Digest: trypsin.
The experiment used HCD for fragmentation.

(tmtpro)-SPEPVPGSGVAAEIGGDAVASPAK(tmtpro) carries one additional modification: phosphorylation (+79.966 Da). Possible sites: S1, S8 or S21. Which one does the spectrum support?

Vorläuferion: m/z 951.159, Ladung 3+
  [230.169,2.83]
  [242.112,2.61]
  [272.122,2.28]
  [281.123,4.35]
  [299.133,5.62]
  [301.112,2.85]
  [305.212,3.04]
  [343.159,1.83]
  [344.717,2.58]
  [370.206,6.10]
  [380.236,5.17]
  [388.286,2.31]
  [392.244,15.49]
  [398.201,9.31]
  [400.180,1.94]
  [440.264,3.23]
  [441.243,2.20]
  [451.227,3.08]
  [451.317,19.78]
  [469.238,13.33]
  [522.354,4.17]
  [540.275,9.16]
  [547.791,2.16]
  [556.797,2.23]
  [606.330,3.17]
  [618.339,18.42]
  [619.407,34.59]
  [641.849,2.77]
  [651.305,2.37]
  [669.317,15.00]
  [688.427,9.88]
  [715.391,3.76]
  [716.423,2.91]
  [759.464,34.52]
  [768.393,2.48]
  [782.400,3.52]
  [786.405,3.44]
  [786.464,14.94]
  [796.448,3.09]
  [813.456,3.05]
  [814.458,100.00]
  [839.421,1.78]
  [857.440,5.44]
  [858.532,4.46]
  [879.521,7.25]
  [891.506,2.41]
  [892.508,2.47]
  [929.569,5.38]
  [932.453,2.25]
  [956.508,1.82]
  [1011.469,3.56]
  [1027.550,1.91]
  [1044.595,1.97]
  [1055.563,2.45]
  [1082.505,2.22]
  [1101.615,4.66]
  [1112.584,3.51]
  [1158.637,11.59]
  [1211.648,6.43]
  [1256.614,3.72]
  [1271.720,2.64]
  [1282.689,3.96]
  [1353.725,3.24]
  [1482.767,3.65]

The site turns out to be S21: (tmtpro)-SPEPVPGSGVAAEIGGDAVAS(ph)PAK(tmtpro). S21 accounts for y5 at 857.440, b10 at 1211.648 and b11 at 1282.689, which S8 cannot do. A fit to b1 at 392.244, b3 at 618.339 and b5 at 814.458 is obtained with S21 and not with S1.

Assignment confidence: near certain
Fragment assignments: {"242.112": "internal PGS", "272.122": "internal AAE", "299.133": "internal PGSG", "301.112": "internal GGDA", "305.212": "tag ion", "343.159": "internal IGGD", "344.717": "y4-H3PO4²⁺", "380.236": "y5-H3PO4²⁺", "392.244": "b1", "398.201": "internal PGSGV", "451.317": "y1", "469.238": "internal PGSGVA", "522.354": "y2", "618.339": "b3", "619.407": "y3", "688.427": "y4-H3PO4", "715.391": "b4", "759.464": "y5-H3PO4", "768.393": "y4-H2O", "786.405": "y4", "786.464": "a5", "796.448": "b5-H2O", "814.458": "b5", "857.440": "y5", "858.532": "y6-H3PO4", "929.569": "y7-H3PO4", "956.508": "y6", "1027.550": "y7", "1044.595": "y8-H3PO4", "1055.563": "b8", "1101.615": "y9-H3PO4", "1112.584": "b9", "1158.637": "y10-H3PO4", "1211.648": "b10", "1256.614": "y10", "1271.720": "y11-H3PO4", "1282.689": "b11", "1353.725": "b12", "1482.767": "b13"}